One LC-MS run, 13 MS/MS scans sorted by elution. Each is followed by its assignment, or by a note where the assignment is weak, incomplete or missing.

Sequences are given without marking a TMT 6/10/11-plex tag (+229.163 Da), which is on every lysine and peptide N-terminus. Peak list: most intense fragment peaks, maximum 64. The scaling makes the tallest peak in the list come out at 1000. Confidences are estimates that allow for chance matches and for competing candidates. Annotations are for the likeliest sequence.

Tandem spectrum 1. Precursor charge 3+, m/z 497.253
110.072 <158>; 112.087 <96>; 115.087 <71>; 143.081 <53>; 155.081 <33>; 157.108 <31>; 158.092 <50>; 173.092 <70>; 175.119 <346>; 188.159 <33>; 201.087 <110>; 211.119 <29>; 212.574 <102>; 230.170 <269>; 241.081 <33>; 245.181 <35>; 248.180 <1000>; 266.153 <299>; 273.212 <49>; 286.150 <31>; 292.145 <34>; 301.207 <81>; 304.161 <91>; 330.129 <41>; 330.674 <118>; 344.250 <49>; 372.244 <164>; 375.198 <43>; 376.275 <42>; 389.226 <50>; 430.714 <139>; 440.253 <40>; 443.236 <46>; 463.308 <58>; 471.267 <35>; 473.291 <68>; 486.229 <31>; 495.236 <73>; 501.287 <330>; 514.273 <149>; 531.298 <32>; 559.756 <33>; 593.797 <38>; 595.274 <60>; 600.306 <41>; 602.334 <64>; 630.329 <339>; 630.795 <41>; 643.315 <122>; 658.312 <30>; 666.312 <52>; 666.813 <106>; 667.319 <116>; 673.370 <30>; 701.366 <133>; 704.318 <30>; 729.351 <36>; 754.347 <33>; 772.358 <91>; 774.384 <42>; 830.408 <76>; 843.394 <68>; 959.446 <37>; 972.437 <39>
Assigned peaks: immonium R-NH3 at 112.087, y1-H2O at 157.108, y1-NH3 at 158.092, AE-CO internal at 173.092, y1 at 175.119, AE internal at 201.087, tag ion at 230.170, y4++ at 266.153, a1 at 273.212, y2-H2O at 286.150, b1 at 301.207, y2 at 304.161, AEE internal at 330.129, y5++ at 330.674, a2 at 344.250, b2 at 372.244, y7++ at 430.714, y3-NH3 at 443.236, a3 at 473.291, y8-H2O++ at 486.229, y8++ at 495.236, b3 at 501.287, y4-NH3 at 514.273, y4 at 531.298, y9++ at 559.756, b9++ at 593.797, y10++ at 595.274, a4 at 602.334, b4 at 630.329, y5-NH3 at 643.315, a5 at 673.370, b5 at 701.366, y6-NH3 at 772.358, b6 at 830.408, y7-NH3 at 843.394, b7 at 959.446, y8-NH3 at 972.437
Rank 1: AAEEAEEARER, 0.99
PTMs: only the fixed ones | Calculated mass: 1488.7371 Da | Protein: Plectin (PLEC, A0A9L0RSR0) | Protein positions: 2319-2329 | Precursor neutral mass: 1488.737 Da

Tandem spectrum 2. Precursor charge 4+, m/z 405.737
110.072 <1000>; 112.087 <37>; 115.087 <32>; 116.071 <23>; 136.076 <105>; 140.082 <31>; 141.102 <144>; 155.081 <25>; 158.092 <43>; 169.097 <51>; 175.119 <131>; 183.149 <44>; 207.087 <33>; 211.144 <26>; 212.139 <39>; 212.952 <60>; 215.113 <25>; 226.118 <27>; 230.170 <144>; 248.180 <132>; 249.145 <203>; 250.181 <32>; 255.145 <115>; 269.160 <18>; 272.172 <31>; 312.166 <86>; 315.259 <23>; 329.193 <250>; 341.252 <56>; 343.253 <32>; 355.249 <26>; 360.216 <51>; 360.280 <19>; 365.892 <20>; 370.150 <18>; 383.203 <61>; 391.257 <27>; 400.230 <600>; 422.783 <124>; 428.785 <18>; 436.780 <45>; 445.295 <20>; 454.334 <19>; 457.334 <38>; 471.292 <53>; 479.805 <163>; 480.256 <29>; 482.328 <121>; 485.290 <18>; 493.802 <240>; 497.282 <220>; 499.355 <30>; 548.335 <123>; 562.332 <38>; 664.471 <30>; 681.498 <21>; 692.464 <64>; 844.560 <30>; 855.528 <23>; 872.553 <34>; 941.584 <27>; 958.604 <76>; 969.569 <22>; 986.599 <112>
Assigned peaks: nothing assigned
Rank 1: unknown
Precursor neutral mass: 1618.919 Da

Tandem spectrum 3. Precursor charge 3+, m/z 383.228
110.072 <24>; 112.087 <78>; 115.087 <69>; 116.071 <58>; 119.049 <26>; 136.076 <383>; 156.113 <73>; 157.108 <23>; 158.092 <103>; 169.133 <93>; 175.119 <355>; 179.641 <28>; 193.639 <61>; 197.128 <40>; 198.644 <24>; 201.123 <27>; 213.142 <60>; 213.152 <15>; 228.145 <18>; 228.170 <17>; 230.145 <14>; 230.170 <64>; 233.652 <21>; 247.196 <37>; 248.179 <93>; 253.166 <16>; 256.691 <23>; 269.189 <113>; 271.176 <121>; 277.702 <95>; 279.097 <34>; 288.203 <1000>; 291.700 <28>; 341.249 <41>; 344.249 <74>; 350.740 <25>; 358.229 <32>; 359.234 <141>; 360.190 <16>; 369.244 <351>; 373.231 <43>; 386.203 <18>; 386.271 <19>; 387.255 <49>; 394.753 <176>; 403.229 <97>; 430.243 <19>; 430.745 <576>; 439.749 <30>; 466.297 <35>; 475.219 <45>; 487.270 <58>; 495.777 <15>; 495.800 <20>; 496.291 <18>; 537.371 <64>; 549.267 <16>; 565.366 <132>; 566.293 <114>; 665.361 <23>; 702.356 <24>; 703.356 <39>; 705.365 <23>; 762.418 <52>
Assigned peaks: immonium R-NH3 at 112.087, immonium Y at 136.076, y1-H2O at 157.108, y1-NH3 at 158.092, PV-CO internal at 169.133, y1 at 175.119, b1++ at 193.639, PV internal at 197.128, tag ion at 230.170, b2-NH3++ at 233.652, y2-NH3 at 271.176, YD internal at 279.097, y2 at 288.203, b3++ at 291.700, PVY internal at 360.190, b4++ at 373.231, y3-NH3 at 386.203, b1 at 386.271, y3 at 403.229, b5++ at 430.745, b2-NH3 at 466.297, PVYD internal at 475.219, y4-NH3 at 549.267, b3-NH3 at 565.366, y4 at 566.293, y5 at 665.361, y6 at 762.418
Rank 1: RPVYDLR, 0.99
PTMs: only the fixed ones | Calculated mass: 1146.6712 Da | Protein: Titin (TTN, A0A5F5PKC5) | Protein positions: 26925-26931 | Precursor neutral mass: 1146.662 Da

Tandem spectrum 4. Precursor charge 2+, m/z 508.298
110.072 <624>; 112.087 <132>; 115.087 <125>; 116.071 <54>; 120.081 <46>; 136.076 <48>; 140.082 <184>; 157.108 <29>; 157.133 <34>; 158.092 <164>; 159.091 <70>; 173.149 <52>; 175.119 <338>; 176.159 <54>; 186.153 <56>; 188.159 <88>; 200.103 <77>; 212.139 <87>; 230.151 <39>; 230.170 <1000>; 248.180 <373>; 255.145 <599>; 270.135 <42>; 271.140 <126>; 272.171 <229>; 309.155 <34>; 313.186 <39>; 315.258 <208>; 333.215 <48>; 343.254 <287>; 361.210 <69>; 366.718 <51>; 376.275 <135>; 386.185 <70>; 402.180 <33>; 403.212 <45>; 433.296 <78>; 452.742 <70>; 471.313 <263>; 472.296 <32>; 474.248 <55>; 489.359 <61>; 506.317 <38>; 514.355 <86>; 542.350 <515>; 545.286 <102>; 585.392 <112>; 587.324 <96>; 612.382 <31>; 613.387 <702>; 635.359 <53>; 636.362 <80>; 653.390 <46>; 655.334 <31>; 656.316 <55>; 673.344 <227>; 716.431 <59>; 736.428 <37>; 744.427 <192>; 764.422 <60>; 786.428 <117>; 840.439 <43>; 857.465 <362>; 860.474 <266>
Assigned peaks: immonium R-NH3 at 112.087, y1-H2O at 157.108, y1-NH3 at 158.092, y1 at 175.119, QA internal at 200.103, tag ion at 230.170, y2-NH3 at 255.145, QAA internal at 271.140, y2 at 272.171, a1 at 315.258, b1 at 343.254, y3-NH3 at 386.185, QAAM internal at 402.180, y3 at 403.212, b2 at 471.313, y4 at 474.248, a3 at 514.355, b3 at 542.350, y5 at 545.286, a4 at 585.392, b4 at 613.387, y6-NH3 at 656.316, y6 at 673.344, a5 at 716.431, b5 at 744.427
Rank 1: IQAAMPR, 0.99
PTMs: only the fixed ones | Calculated mass: 1014.5847 Da | Precursor neutral mass: 1014.581 Da

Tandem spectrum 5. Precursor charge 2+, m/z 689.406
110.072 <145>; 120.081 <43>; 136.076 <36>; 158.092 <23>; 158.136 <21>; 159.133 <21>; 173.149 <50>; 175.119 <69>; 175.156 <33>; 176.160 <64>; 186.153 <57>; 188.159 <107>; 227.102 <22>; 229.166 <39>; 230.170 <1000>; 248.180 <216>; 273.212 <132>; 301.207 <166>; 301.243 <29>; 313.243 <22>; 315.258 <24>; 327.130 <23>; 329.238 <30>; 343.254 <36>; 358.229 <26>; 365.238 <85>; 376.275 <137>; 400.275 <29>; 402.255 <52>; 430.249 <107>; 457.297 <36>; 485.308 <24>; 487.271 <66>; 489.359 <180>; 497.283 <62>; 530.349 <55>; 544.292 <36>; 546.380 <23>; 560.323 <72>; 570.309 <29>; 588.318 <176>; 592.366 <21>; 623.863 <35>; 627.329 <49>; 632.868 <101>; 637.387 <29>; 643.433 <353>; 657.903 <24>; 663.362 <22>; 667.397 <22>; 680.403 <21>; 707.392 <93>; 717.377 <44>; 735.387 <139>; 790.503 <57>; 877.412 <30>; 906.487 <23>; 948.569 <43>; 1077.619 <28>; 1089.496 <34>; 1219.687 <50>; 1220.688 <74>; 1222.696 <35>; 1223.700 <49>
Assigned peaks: nothing assigned
Rank 1: no confident match
Precursor neutral mass: 1376.797 Da

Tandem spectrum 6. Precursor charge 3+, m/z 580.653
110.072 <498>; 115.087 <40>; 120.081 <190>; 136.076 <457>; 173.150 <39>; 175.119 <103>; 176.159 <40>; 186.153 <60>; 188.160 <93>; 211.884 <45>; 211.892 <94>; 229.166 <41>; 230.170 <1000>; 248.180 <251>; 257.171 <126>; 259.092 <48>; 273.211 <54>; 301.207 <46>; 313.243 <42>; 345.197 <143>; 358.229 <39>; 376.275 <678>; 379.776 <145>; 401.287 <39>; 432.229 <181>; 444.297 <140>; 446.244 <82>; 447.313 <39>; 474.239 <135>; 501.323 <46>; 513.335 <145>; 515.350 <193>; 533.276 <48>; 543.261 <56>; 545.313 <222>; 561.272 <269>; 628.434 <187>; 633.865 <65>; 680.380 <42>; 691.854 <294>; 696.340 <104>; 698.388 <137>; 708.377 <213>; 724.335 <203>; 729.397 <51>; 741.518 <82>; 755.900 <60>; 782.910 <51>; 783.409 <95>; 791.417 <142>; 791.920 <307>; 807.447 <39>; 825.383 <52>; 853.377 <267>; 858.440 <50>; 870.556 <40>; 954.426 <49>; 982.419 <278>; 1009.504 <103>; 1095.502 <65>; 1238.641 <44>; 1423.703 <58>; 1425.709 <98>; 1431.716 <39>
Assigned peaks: immonium Y at 136.076, tag ion at 230.170, EE internal at 259.092, b1 at 345.197, y1 at 376.275, y4++ at 379.776, y5++ at 444.297, a2 at 446.244, b2 at 474.239, y2-NH3 at 515.350, a3 at 533.276, b3-H2O at 543.261, b3 at 561.272, y3-NH3 at 628.434, y8++ at 633.865, a4 at 696.340, y9++ at 698.388, b4 at 724.335, y4-NH3 at 741.518, a5 at 825.383, b5 at 853.377, y5-NH3 at 870.556, a6 at 954.426, b6 at 982.419, b7 at 1095.502
Rank 1: DESYEELLRK, 0.99
PTMs: only the fixed ones | Calculated mass: 1738.9507 Da | Protein: Titin (TTN, A0A5F5PKC5) | Protein positions: 1883-1892 | Precursor neutral mass: 1738.937 Da

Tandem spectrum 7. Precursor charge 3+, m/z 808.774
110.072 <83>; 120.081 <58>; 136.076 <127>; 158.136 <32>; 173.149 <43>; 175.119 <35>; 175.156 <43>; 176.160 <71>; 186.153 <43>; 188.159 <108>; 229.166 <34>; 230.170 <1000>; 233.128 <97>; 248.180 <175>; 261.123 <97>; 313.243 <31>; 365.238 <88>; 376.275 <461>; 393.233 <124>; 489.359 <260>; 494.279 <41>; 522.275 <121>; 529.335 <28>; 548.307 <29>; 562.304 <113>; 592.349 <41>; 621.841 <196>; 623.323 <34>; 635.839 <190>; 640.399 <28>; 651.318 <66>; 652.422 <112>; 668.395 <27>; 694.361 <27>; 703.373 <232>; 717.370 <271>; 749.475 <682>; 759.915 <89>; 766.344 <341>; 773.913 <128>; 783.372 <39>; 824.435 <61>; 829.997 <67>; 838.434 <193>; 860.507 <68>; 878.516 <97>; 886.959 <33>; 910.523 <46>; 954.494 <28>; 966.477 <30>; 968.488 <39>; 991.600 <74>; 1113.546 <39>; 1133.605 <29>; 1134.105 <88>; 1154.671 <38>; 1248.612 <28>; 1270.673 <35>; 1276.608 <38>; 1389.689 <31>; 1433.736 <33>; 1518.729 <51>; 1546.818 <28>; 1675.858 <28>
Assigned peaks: immonium H at 110.072, immonium Y at 136.076, y1 at 175.119, tag ion at 230.170, a1 at 365.238, b1 at 393.233, a2 at 494.279, b2 at 522.275, b3 at 623.323, b9++ at 635.839, b4 at 694.361, y8 at 910.523, b9 at 1270.673
Rank 1: YETAHSRPVMLSPRQGLPR, 0.85 / anything else, 0.15
PTMs: only the fixed ones | Calculated mass: 2423.3059 Da | Protein: RING-type E3 ubiquitin transferase (MIB2, F7BZN4) | Protein positions: 133-151 | Precursor neutral mass: 2423.300 Da

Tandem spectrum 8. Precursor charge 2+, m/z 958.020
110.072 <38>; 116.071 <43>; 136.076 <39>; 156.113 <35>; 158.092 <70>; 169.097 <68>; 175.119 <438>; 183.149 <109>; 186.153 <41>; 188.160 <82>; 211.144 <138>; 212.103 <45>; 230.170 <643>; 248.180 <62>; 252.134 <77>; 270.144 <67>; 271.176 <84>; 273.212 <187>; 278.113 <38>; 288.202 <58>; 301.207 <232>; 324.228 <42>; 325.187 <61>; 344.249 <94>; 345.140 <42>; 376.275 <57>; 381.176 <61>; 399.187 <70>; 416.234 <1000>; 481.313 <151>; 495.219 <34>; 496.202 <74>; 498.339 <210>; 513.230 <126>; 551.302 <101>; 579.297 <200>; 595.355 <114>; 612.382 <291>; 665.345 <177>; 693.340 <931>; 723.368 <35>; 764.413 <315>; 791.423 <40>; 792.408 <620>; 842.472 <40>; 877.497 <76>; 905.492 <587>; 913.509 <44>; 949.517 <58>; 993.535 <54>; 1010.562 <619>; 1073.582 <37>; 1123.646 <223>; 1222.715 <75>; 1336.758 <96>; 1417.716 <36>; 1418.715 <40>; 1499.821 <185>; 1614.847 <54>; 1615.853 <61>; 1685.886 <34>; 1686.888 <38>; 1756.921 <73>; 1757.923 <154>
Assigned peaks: immonium Y at 136.076, y1-NH3 at 158.092, PA internal at 169.097, y1 at 175.119, LP-CO internal at 183.149, LP internal at 211.144, NP internal at 212.103, tag ion at 230.170, PAT-H2O internal at 252.134, PAT internal at 270.144, y2-NH3 at 271.176, a1 at 273.212, YN internal at 278.113, y2 at 288.202, b1 at 301.207, PLL internal at 324.228, NPL internal at 325.187, TEN internal at 345.140, PATE internal at 399.187, b2 at 416.234, y4-NH3 at 481.313, y4 at 498.339, PATEN internal at 513.230, a3 at 551.302, b3 at 579.297, y5-NH3 at 595.355, y5 at 612.382, a4 at 665.345, b4 at 693.340, a5 at 764.413, b5 at 792.408, y7 at 842.472, a6 at 877.497, b6 at 905.492, y8 at 913.509, parent-NH3++ at 949.517, y9-NH3 at 993.535, y9 at 1010.562, b8 at 1073.582, y10 at 1123.646, y11 at 1222.715, y12 at 1336.758, b11 at 1417.716, b11 iso1 at 1418.715, y13 at 1499.821, y14 at 1614.847, y14 iso1 at 1615.853
Rank 1: ADYNVLPATENPLLR, 0.99
PTMs: only the fixed ones | Calculated mass: 1914.0414 Da | Protein: Nebulin (NEB, F6U1P4) | Protein positions: 355-369 | Precursor neutral mass: 1914.025 Da

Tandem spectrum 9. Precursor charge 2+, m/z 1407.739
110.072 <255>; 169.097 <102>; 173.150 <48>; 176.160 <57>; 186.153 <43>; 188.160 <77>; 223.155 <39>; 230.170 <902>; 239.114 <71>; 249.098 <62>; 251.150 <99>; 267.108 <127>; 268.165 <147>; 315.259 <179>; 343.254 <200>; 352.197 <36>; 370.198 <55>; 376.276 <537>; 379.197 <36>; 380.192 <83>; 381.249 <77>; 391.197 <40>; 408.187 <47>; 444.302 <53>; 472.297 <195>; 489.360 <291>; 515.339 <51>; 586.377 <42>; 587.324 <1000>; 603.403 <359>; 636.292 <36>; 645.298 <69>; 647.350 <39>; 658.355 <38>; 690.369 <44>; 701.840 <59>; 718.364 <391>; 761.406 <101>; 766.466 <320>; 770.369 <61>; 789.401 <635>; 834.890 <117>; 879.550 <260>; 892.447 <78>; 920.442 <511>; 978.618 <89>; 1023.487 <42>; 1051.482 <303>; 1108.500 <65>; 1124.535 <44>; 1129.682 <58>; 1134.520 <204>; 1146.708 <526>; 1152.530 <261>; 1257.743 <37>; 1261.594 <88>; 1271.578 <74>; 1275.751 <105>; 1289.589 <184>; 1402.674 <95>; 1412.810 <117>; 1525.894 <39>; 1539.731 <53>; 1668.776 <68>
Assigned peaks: immonium H at 110.072, PA internal at 169.097, HL-CO internal at 223.155, tag ion at 230.170, TH internal at 239.114, HE-H2O internal at 249.098, HL internal at 251.150, HE internal at 267.108, PAV internal at 268.165, a1 at 315.259, b1 at 343.254, THL internal at 352.197, y1 at 376.276, LHE internal at 380.192, PAVL internal at 381.249, LYN internal at 391.197, a2 at 444.302, b2 at 472.297, y2 at 489.360, y3-NH3 at 586.377, b3 at 587.324, y3 at 603.403, PAVLYN internal at 658.355, a4 at 690.369, b10++ at 701.840, b4 at 718.364, a5 at 761.406, y4 at 766.466, b11++ at 770.369, b5 at 789.401, b12++ at 834.890, y5 at 879.550, a6 at 892.447, b6 at 920.442, y6 at 978.618, a7 at 1023.487, b7 at 1051.482, a8 at 1124.535, y8-NH3 at 1129.682, b8-H2O at 1134.520, y8 at 1146.708, b8 at 1152.530, y9-H2O at 1257.743, a9 at 1261.594, b9-H2O at 1271.578, y9 at 1275.751, b9 at 1289.589, b10 at 1402.674, y10 at 1412.810, y11 at 1525.894, b11 at 1539.731, b12 at 1668.776
Rank 1: IEDMAMMTHLHEPAVLYNLK, 0.99
PTMs: only the fixed ones | Calculated mass: 2813.4684 Da | Precursor neutral mass: 2813.463 Da

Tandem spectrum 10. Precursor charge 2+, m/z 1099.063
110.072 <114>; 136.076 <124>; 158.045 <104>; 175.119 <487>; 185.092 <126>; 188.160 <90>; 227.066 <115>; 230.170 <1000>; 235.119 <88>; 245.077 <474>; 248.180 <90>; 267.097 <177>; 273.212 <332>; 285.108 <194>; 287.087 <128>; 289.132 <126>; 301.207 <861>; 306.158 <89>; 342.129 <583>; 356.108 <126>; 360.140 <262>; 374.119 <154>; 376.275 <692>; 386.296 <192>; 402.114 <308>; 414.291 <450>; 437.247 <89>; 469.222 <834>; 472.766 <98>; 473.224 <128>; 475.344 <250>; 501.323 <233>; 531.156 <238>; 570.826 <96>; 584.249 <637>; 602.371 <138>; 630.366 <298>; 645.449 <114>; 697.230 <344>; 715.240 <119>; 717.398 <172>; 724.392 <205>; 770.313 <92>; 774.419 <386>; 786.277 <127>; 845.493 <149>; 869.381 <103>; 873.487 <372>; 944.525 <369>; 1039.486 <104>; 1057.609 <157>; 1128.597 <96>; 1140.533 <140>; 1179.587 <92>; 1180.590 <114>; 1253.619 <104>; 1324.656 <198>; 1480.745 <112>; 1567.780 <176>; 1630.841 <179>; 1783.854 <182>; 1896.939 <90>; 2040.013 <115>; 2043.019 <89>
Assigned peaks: immonium Y at 136.076, y1 at 175.119, tag ion at 230.170, a1 at 273.212, y2-NH3 at 289.132, b1 at 301.207, y2 at 306.158, a2 at 386.296, b2 at 414.291, y3 at 469.222, b3 at 501.323, y4 at 584.249, a4 at 602.371, b4 at 630.366, b5 at 717.398, y6 at 770.313, b6 at 774.419, a7 at 845.493, y7 at 869.381, b7 at 873.487, b8 at 944.525, y9 at 1039.486, b9 at 1057.609, y10 at 1140.533, y11 at 1253.619, y12 at 1324.656, y14 at 1480.745, y15 at 1567.780, y17 at 1783.854, y18 at 1896.939
Rank 1: AISESGVALTAVVADDYMR, 0.99
PTMs: only the fixed ones | Calculated mass: 2196.1299 Da | Protein: Carboxylic ester hydrolase (LOC100050685, A0A9L0SFT5) | Protein positions: 244-262 | Precursor neutral mass: 2196.111 Da

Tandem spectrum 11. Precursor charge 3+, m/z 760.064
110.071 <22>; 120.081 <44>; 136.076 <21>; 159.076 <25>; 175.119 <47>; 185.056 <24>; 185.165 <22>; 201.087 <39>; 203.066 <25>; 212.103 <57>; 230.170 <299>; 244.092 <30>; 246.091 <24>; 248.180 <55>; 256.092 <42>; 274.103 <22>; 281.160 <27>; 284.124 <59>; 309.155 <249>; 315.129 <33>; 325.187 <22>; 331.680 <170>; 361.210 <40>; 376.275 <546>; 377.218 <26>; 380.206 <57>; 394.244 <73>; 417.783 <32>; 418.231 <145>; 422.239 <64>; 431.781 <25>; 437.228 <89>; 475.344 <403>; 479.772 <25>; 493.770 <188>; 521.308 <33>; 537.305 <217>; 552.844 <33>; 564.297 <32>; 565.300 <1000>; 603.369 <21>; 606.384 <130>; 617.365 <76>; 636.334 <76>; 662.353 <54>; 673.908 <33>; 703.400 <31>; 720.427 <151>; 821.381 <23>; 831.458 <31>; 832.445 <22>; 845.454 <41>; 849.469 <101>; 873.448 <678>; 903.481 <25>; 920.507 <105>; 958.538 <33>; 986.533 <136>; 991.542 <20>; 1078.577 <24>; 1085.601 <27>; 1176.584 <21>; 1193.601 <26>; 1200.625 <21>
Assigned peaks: immonium F at 120.081, SA internal at 159.076, DS-H2O internal at 185.056, AE internal at 201.087, DS internal at 203.066, PN internal at 212.103, tag ion at 230.170, EN internal at 244.092, NM internal at 246.091, DSA-H2O internal at 256.092, DSA internal at 274.103, PPN internal at 309.155, AEN internal at 315.129, PNI internal at 325.187, b1 at 361.210, y1 at 376.275, b2 at 418.231, PPNI internal at 422.239, y2 at 475.344, PPNIV internal at 521.308, a3 at 537.305, b3 at 565.300, y3 at 606.384, PPNIVD internal at 636.334, b4 at 662.353, y4-NH3 at 703.400, y4 at 720.427, y5-H2O at 831.458, y5-NH3 at 832.445, a6 at 845.454, y5 at 849.469, b6 at 873.448, y6-NH3 at 903.481, y6 at 920.507, a7 at 958.538, b7 at 986.533, y7 at 991.542, y8 at 1078.577, b8 at 1085.601, y9-NH3 at 1176.584, y9 at 1193.601, b9 at 1200.625
Rank 1: MGFPPNIVDSAAENMVK, 0.99
PTMs: only the fixed ones | Calculated mass: 2277.1903 Da | Precursor neutral mass: 2277.170 Da

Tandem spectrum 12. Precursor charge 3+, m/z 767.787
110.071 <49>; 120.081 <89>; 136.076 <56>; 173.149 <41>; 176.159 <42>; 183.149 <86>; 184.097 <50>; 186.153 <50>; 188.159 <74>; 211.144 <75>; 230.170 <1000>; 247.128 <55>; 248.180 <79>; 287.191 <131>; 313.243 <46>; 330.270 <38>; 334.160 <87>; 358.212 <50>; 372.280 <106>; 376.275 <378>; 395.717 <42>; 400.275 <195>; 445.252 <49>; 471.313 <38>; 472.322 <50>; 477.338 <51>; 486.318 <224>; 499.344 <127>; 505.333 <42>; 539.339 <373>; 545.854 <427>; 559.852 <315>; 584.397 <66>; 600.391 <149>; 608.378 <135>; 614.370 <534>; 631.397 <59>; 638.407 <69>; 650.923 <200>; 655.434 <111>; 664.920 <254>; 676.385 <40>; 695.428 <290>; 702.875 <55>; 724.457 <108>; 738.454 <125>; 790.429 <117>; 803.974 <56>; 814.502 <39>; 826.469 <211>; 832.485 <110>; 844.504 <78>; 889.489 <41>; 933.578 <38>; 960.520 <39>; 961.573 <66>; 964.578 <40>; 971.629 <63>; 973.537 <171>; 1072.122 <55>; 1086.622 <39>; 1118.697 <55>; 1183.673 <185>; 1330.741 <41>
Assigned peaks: nothing assigned
Rank 1: no confident match
Precursor neutral mass: 2300.339 Da

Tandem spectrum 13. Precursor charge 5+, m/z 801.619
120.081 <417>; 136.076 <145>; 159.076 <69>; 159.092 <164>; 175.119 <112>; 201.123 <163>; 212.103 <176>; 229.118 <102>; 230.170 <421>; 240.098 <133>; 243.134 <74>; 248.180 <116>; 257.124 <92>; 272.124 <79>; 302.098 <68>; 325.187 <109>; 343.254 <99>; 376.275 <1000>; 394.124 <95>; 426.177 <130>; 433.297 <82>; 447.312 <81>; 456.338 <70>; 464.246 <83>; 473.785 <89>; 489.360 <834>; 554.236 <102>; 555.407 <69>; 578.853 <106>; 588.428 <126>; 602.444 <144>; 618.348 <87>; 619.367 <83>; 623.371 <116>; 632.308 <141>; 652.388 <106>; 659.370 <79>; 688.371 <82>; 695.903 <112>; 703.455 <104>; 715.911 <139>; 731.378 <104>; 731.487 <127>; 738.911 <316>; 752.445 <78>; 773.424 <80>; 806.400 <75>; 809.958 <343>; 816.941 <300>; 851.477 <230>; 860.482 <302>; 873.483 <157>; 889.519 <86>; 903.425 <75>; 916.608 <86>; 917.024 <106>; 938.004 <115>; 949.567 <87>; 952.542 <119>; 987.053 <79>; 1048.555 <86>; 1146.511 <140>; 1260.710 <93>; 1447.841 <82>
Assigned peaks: immonium F at 120.081, immonium Y at 136.076, AS internal at 159.076, SL internal at 201.123, LD internal at 229.118, tag ion at 230.170, DAD internal at 302.098, y1 at 376.275, YDD internal at 394.124, b4++ at 473.785, y2 at 489.360, b6++ at 578.853, y3 at 588.428, b7++ at 652.388, b8++ at 695.903, y4 at 703.455, b9++ at 752.445, b10++ at 809.958, b11-H2O++ at 851.477, b11++ at 860.482, y6 at 889.519, b12++ at 917.024, b13++ at 952.542, b14-H2O++ at 987.053
Rank 1: TEEKPIFSLDTIASAESMSIYDDIDADVLK, 0.90
PTMs: only the fixed ones | Calculated mass: 4003.0844 Da | Precursor neutral mass: 4003.059 Da

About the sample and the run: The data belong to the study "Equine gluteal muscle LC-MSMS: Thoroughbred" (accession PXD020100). Sample from Equus caballus. Enzyme: trypsin. Mass spectrometer used: Q Exactive HF.